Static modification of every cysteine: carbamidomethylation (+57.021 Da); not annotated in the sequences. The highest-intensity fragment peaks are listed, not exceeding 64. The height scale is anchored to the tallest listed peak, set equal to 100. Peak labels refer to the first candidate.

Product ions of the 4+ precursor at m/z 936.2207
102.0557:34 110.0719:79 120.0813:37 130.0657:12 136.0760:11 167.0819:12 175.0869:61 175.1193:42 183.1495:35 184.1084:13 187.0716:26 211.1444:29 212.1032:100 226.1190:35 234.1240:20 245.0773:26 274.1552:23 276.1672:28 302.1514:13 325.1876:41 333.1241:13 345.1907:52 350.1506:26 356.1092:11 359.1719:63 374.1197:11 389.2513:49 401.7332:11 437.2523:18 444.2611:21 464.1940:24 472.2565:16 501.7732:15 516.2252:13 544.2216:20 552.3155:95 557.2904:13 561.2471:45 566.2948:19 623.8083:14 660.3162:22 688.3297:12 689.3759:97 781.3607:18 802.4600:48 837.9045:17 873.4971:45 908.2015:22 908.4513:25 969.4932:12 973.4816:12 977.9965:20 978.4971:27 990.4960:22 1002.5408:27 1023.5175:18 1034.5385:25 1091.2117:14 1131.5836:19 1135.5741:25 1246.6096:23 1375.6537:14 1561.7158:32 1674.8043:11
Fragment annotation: 175.12 (y1), 276.17 (y2), 389.25 (y3), 552.32 (y4), 689.38 (y5), 345.19 (y5^2+), 802.46 (y6), 401.73 (y6^2+), 873.50 (y7), 437.25 (y7^2+), 1002.54 (y8), 501.77 (y8^2+), 1131.58 (y9), 566.29 (y9^2+), 1246.61 (y10), 623.81 (y10^2+), 1375.65 (y11), 688.33 (y11^2+), 1561.72 (y13), 781.36 (y13^2+), 1674.80 (y14), 837.90 (y14^2+), 973.48 (y17^2+), 1135.57 (y20^2+), 990.50 (y26^3+), 1023.52 (y27^3+), 211.14 (b2), 325.19 (b3), 472.26 (b4), 978.00 (b17^2+), 1034.54 (b18^2+), 557.29 (y9-H2O^2+), 183.15 (a2), 444.26 (a4), 184.11 (internal PN-CO), 187.07 (internal GE), 212.10 (internal PN), 226.12 (internal PQ), 245.08 (internal ED), 274.16 (internal W[+15.9949]V-CO), 302.15 (internal W[+15.9949]V), 350.15 (internal FW[+15.9949]), 356.11 (internal EED-H2O), 359.17 (internal PNF), 374.12 (internal EED), 464.19 (internal NFW[+15.9949]), 561.25 (internal PNFW[+15.9949]), 660.32 (internal PNFW[+15.9949]V), 102.06 (immonium E), 110.07 (immonium H), 120.08 (immonium F), 136.08 (immonium Y), 978.50 (b17^2+ isotope)
Proposed sequence: IPNFW[+15.9949]VTTFVNHPQVSALLGEEDEEALHYLTR (0.70); IPNFWVTTFVNH[+15.9949]PQVSALLGEEDEEALHYLTR (0.10); something unlisted (0.20)
Neutral mass: 3740.854 Da

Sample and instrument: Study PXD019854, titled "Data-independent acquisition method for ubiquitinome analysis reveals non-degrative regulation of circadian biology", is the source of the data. Source species: Homo sapiens. Sample details: strain: U2OS; material: cells; treatment: MG132 (proteasome inhibitor); dose: 10 µM; time: 4 h; medium: DMEM with 10% fetal bovine serum; extract: diGly (K-ε-GG) antibody enrichment; fraction: pool P2. Enzyme used for proteolysis: trypsin. Mass spectrometer: Q Exactive. Fragmentation method: HCD.